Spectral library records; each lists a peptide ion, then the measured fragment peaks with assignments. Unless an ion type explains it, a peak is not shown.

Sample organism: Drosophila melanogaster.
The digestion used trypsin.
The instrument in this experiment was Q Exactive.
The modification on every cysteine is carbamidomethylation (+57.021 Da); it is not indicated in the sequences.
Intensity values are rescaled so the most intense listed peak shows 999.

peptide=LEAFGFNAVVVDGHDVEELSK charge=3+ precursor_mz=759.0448
102.0542 118 imm. E
110.0717 105 imm. H
120.0810 427 imm. F
147.1130 184 y1
215.1392 839 a2
234.1450 145 y2
243.1340 999 b2
314.1701 412 b3
390.1742 186 int GFNA
713.3568 96 y13²⁺
907.9488 141 y17²⁺
1013.4810 193 y9
1016.9929 114 y19²⁺
1128.5114 348 y10
1227.5808 357 y11
1326.6573 544 y12
1425.7014 108 y13
1610.8029 341 y15
ID confidence: 99%

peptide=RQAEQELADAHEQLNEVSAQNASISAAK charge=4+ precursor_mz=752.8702
101.0709 27 imm. Q
102.0552 61 imm. E
129.1021 33 y1-H2O
147.1122 16 y1
159.0768 21 int SA
169.0971 15 int VS-H2O
187.1095 14 int VS
200.1025 32 int QA
218.1509 14 y2
244.0919 21 int NE
376.2197 96 y4
576.3336 132 y6
647.3672 68 y7
742.3461 36 b6
761.4197 203 y8
858.8943 25 b15-NH3²⁺
872.4327 53 y9-NH3
889.4690 36 y9
960.5039 28 y10
1047.5508 117 y11
1378.6329 51 b12
1506.6931 273 b13
1619.7618 184 b14
1733.8267 389 b15
1862.8619 999 b16
2030.9447 167 b18-H2O
ID confidence: 99%